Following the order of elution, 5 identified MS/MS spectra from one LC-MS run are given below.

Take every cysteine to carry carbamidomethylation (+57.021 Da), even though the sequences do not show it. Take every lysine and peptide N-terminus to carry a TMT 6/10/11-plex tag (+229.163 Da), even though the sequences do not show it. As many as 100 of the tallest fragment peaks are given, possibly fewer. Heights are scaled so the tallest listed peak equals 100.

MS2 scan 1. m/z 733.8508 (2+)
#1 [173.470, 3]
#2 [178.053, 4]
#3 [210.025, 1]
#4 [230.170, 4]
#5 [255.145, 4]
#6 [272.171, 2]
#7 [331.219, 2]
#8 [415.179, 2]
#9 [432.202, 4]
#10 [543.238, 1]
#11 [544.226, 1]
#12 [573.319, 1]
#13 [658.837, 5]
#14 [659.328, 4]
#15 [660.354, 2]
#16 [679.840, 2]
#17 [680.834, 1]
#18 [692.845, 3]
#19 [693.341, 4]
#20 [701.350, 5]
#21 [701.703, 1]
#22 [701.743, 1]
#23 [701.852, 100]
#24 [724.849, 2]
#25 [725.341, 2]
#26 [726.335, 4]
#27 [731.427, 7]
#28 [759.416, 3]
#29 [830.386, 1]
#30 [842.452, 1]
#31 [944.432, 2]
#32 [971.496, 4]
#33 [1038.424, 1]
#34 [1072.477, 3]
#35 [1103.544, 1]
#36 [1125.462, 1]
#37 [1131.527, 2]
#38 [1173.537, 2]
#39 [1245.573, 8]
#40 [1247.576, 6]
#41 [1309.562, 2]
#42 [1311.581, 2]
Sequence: TQNSVM[+15.9949]ECPR (0.90)
Modifications: oxidation on M6 | Theoretical neutral mass: 1465.6856 Da | Protein: K Homology domain-containing protein (CHLRE_02g074511v5, A8I9W8) | Position in protein: 3-12
Fragment annotation: whole tag = 230.170, y2-NH3 = 255.145, y2 = 272.171, b1 = 331.219, y3-NH3 = 415.179, y3 = 432.202, y4-H2O = 543.238, y4-NH3 = 544.226, b3 = 573.319, b4 = 660.354, precursor-CH4SO 2+ = 701.852, precursor-H2O 2+ = 724.849, precursor-NH3 2+ = 725.341, a5 = 731.427, b5 = 759.416, y7-CH4SO = 830.386, b6-CH4SO = 842.452, b7-CH4SO = 971.496, y9-CH4SO = 1072.477, b8-CH4SO = 1131.527

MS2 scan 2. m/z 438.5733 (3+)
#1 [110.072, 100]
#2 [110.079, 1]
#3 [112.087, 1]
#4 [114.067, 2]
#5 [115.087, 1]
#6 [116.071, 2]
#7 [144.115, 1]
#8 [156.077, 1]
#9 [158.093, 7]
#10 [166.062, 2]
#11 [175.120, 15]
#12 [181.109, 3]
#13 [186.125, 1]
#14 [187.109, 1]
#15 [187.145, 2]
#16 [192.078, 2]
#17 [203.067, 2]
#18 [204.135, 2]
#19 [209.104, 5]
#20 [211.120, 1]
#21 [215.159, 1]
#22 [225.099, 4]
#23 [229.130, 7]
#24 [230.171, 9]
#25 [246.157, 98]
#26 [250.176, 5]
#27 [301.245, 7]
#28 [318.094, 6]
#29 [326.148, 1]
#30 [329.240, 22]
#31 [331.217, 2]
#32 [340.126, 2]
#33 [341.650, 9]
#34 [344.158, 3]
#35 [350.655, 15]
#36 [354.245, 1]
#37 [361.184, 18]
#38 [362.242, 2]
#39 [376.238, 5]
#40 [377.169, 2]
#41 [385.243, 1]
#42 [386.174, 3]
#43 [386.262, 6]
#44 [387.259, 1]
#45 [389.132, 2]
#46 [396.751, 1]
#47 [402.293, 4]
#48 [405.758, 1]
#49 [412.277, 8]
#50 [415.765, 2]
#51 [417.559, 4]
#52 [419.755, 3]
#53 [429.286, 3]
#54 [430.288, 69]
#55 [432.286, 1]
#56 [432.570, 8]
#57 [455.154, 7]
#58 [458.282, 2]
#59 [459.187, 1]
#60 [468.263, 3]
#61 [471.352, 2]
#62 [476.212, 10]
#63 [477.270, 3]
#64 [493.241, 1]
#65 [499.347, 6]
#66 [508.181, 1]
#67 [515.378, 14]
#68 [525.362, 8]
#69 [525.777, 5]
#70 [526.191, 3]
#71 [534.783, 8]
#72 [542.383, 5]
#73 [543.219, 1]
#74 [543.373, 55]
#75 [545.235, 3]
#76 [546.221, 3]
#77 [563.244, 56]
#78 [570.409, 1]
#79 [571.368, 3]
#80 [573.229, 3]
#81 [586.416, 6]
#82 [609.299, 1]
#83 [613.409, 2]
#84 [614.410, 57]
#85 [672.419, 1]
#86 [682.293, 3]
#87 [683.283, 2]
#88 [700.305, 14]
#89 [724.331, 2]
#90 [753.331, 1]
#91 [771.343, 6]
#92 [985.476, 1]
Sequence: VTIAHSDDAR (0.99)
Modifications: only the fixed ones | Theoretical neutral mass: 1312.6938 Da | Protein: Fibrocystin-L (CHLRE_07g340450v5, A0A2K3DKH4) | Position in protein: 525-534
Fragment annotation: H immonium = 110.072, R-NH3 immonium = 112.087, y1-NH3 = 158.093, y1 = 175.120, int(AH-CO) = 181.109, int(SD) = 203.067, int(AH) = 209.104, int(HS) = 225.099, y2-NH3 = 229.130, whole tag = 230.171, y2 = 246.157, a1 = 301.245, int(SDD) = 318.094, b1 = 329.240, int(HSD) = 340.126, y6-H2O 2+ = 341.650, y3-NH3 = 344.158, y6 2+ = 350.655, y3 = 361.184, b5 2+ = 376.238, y7-H2O 2+ = 377.169, y7 2+ = 386.174, int(SDDA) = 389.132, a2 = 402.293, b2-H2O = 412.277, b6 2+ = 419.755, b2 = 430.288, precursor-H2O 3+ = 432.570, int(HSDD) = 455.154, y4-NH3 = 459.187, b7-H2O 2+ = 468.263, y4 = 476.212, b7 2+ = 477.270, y9 2+ = 493.241, a3 = 515.378, b3-H2O = 525.362, b8-H2O 2+ = 525.777, b8 2+ = 534.783, b3 = 543.373, y5-H2O = 545.235, y5-NH3 = 546.221, y5 = 563.244, a4 = 586.416, b4 = 614.410, y6-H2O = 682.293, y6-NH3 = 683.283, y6 = 700.305, y7-H2O = 753.331, y7 = 771.343, y9 = 985.476

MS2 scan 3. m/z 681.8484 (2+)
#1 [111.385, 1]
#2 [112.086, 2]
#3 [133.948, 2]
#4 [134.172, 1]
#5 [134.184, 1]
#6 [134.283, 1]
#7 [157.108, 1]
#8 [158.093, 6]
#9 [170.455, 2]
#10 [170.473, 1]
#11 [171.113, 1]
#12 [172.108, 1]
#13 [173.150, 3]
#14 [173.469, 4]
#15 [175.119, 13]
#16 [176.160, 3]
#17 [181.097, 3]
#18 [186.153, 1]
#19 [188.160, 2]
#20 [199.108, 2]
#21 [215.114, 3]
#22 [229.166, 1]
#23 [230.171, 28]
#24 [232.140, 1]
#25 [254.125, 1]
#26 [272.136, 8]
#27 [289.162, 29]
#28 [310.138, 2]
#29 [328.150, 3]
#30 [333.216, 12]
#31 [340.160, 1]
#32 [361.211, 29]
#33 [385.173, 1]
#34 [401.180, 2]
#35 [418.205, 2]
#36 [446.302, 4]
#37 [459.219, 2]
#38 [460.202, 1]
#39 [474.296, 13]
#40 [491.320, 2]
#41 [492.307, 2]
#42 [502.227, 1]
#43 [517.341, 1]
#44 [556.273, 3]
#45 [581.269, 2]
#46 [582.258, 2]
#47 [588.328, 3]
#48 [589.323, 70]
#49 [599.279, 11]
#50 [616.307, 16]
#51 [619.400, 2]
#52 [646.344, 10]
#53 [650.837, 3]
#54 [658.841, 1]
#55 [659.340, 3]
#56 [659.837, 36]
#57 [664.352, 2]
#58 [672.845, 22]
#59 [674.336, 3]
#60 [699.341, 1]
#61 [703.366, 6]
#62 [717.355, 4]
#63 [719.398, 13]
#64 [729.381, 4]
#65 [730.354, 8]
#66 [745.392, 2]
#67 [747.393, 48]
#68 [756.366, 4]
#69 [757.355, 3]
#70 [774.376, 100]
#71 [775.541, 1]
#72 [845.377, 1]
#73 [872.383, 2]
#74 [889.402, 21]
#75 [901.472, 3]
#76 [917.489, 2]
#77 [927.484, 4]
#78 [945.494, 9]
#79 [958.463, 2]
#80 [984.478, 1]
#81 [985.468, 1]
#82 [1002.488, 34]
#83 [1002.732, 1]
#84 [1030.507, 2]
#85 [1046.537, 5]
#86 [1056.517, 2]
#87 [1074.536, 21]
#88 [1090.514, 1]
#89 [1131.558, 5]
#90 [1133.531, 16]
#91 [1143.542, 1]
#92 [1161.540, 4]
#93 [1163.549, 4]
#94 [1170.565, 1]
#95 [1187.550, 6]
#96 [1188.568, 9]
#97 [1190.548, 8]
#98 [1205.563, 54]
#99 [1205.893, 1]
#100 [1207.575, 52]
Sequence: MLDGTPTEGGR (0.99)
Modifications: only the fixed ones | Theoretical neutral mass: 1361.6812 Da | Protein: Peptidase M11 gametolysin domain-containing protein (CHLRE_09g396772v5, A0A2K3DEM9) | Position in protein: 364-374
Fragment annotation: R-NH3 immonium = 112.086, y1-H2O = 157.108, y1-NH3 = 158.093, int(TP-CO) = 171.113, y1 = 175.119, int(TP-H2O) = 181.097, int(TP) = 199.108, y2-NH3 = 215.114, whole tag = 230.171, y2 = 232.140, y3-NH3 = 272.136, y3 = 289.162, int(PTE-H2O) = 310.138, int(PTE) = 328.150, a1 = 333.216, b1 = 361.211, int(PTEG) = 385.173, y4-NH3 = 401.180, y4 = 418.205, a2 = 446.302, b2 = 474.296, y5-NH3 = 502.227, b3 = 589.323, y6-NH3 = 599.279, y6 = 616.307, b4 = 646.344, precursor-H2O 2+ = 672.845, y7-H2O = 699.341, y7 = 717.355, a5 = 719.398, b5-H2O = 729.381, b5 = 747.393, y8-H2O = 756.366, y8-NH3 = 757.355, y8 = 774.376, y9-NH3 = 872.383, y9 = 889.402, b7-H2O = 927.484, b7 = 945.494, y10-H2O = 984.478, y10-NH3 = 985.468, y10 = 1002.488, a8 = 1046.537, b8-H2O = 1056.517, b8 = 1074.536, b9 = 1131.558, b10-H2O = 1170.565

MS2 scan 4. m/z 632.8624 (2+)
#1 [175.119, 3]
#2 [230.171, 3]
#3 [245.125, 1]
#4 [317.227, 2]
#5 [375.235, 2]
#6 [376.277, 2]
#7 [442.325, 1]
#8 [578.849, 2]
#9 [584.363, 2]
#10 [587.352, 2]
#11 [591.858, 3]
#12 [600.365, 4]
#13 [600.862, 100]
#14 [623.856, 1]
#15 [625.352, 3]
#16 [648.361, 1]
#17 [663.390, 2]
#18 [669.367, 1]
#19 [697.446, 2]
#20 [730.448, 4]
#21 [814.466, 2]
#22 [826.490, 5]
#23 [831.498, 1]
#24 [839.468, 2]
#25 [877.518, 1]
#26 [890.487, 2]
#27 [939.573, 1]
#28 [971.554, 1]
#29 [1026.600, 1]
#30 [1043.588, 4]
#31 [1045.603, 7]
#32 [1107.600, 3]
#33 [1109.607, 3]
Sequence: GM[+15.9949]TLIEISR (0.90)
Modifications: oxidation on M2 | Theoretical neutral mass: 1263.7060 Da | Protein: Intraflagellar transport protein 81 (IFT81, Q68RJ5) | Position in protein: 481-489
Fragment annotation: y1 = 175.119, whole tag = 230.171, y2-NH3 = 245.125, y3 = 375.235, b4-CH4SO = 584.363, precursor-CH4SO 2+ = 600.862, precursor-H2O 2+ = 623.856, b4 = 648.361, b5-CH4SO = 697.446, y6 = 730.448, y7-NH3 = 814.466, b6-CH4SO = 826.490, y7 = 831.498, b6 = 890.487, b7-CH4SO = 939.573, b8-CH4SO = 1026.600

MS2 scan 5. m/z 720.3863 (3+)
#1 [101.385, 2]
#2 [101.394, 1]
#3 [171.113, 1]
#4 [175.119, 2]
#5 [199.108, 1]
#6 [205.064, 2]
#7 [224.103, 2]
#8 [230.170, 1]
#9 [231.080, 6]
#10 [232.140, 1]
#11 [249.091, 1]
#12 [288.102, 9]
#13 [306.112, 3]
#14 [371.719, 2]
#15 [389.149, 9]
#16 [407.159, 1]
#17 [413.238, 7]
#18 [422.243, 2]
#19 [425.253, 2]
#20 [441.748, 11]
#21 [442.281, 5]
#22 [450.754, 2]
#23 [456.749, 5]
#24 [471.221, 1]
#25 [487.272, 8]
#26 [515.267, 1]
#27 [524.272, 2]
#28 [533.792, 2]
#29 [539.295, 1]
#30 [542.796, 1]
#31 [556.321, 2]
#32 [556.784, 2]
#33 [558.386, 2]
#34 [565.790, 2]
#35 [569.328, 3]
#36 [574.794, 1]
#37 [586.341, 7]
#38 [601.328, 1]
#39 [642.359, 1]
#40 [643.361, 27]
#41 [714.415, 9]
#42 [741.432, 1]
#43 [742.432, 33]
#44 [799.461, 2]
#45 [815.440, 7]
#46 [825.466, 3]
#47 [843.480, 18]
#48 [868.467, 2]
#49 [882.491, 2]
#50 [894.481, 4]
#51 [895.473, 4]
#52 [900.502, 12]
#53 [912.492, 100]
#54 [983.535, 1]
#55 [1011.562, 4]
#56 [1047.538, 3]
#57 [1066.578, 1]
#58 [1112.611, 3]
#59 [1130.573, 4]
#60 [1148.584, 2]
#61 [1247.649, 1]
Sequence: AADVGVTGM[+15.9949]TVPTASNPLGR (0.99)
Modifications: oxidation on M9 | Theoretical neutral mass: 2158.1255 Da | Protein: Plasma membrane ATPase (PMA2, Q93Z22) | Position in protein: 990-1009
Fragment annotation: int(LG) = 171.113, y1 = 175.119, int(PT) = 199.108, int(GM[+15.9949]) = 205.064, whole tag = 230.170, int(M[+15.9949]T-H2O) = 231.080, y2 = 232.140, int(M[+15.9949]T) = 249.091, int(TGM[+15.9949]-H2O) = 288.102, int(TGM[+15.9949]) = 306.112, int(TGM[+15.9949]T) = 407.159, y4-NH3 = 425.253, y4 = 442.281, y9 2+ = 456.749, int(PTASN) = 471.221, b3 = 487.272, y5-NH3 = 539.295, y5 = 556.321, b4 = 586.341, b5 = 643.361, b6 = 742.432, y8 = 815.440, b7-H2O = 825.466, b7 = 843.480, b8-H2O = 882.491, y9-H2O = 894.481, y9-NH3 = 895.473, b8 = 900.502, y9 = 912.492, b9-CH4SO = 983.535, y10 = 1011.562, b9 = 1047.538, y11 = 1112.611, b10-H2O = 1130.573, b10 = 1148.584, b11 = 1247.649

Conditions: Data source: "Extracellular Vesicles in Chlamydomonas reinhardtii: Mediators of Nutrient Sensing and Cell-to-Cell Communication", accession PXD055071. The analysed material came from Chlamydomonas reinhardtii. The study examines extracellular vesicles released by the green microalga Chlamydomonas reinhardtii at different growth stages and under nitrogen depletion. EV proteomes were compared across logarithmic growth, nitrogen depletion and plateau (stationary) stage cultures, each in triplicate. Recorded for this sample: material: extracellular vesicles from culture medium. Protein cleavage by trypsin. The spectra come from Orbitrap Fusion, and fragmentation was by HCD.